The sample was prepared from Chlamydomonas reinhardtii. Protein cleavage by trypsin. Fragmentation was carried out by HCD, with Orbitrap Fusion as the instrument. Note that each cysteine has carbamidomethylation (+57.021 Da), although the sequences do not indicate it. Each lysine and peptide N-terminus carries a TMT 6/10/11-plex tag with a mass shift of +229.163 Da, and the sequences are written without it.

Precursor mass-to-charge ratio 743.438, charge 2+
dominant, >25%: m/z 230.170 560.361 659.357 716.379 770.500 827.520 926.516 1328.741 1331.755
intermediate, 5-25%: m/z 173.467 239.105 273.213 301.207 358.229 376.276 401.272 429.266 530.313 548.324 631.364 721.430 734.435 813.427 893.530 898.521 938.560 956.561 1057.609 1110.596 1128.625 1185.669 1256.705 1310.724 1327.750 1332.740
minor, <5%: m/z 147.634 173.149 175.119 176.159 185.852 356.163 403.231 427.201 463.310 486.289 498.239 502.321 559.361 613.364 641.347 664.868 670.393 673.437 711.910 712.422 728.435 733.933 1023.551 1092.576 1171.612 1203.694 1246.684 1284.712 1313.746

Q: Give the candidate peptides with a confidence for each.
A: AGATQ(+0.98)GPLPSK (99%)

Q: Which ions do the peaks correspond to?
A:
560.361  y3
926.516  b8
827.520  y6
659.357  b5
230.170  cleaved tag
716.379  b6
770.500  y5
898.521  a8
734.435  p-H2O²⁺
530.313  b4
429.266  b3
1057.609  y8
1185.669  y10
956.561  y7
301.207  b1
376.276  y1
358.229  b2
631.364  a5
273.213  a1
813.427  b7
1110.596  b10
401.272  a3
502.321  a4
463.310  y2
641.347  b5-H2O

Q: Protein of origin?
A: Pherophorin domain-containing protein (CHLRE_06g258800v5, A0A2K3DMI5), residues 233 to 243 (not unique: other genes encoding it, 1).

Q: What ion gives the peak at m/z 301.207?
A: The signal at m/z 301.207 is annotated b1: the first residue (A), charge 1+.